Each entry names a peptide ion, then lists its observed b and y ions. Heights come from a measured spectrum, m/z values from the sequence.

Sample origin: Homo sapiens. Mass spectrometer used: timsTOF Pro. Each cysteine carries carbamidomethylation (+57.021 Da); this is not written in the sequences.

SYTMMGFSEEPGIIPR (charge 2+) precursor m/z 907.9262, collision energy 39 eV
272.1717	100	y2
352.1503	69	b3
385.2558	86	y3
614.2313	38	b5
652.4141	74	y6
671.2527	45	b6
781.4567	60	y7
818.3212	34	b7
905.3532	45	b8
910.4993	50	y8
997.5313	69	y9
1163.4384	57	b10
1201.6212	48	y11
1332.6616	58	y12

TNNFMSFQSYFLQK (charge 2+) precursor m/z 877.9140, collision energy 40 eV
330.1408	100	b3
388.2554	54	y3
477.2092	80	b4
535.3239	85	y4
608.2497	9	b5
698.3872	22	y5
785.4192	84	y6
913.4778	32	y7
1147.5782	48	y9
1278.6188	50	y10

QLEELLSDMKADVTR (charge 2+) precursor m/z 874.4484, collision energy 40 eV
375.2350	60	y3
500.2351	77	b4
613.3192	62	b5
689.3940	16	y6
726.4033	100	b6
813.4352	27	b7
820.4346	48	y7
928.4622	43	b8
935.4615	51	y8
1022.4935	16	y9
1135.5776	60	y10
1187.5977	75	b10
1248.6616	72	y11

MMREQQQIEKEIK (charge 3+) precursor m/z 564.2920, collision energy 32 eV
419.1894	76	b3
517.3344	57	y4
548.2319	100	b4
646.3770	54	y5
676.2905	67	b5
714.8939	58	y11++
716.3396	12	b11++
759.4611	41	y6
804.3491	47	b6
932.4077	44	b7
1015.5782	44	y8

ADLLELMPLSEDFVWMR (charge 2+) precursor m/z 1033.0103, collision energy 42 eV
300.1554	54	b3
413.2395	52	b4
492.2387	100	y3
542.2820	88	b5
591.3072	46	y4
655.3661	95	b6
786.4066	72	b7
853.4025	50	y6
883.4594	68	b8
982.4451	37	y7
1069.4772	16	y8
1182.5612	7	y9
1279.6140	66	y10
1410.6544	48	y11
1523.7385	7	y12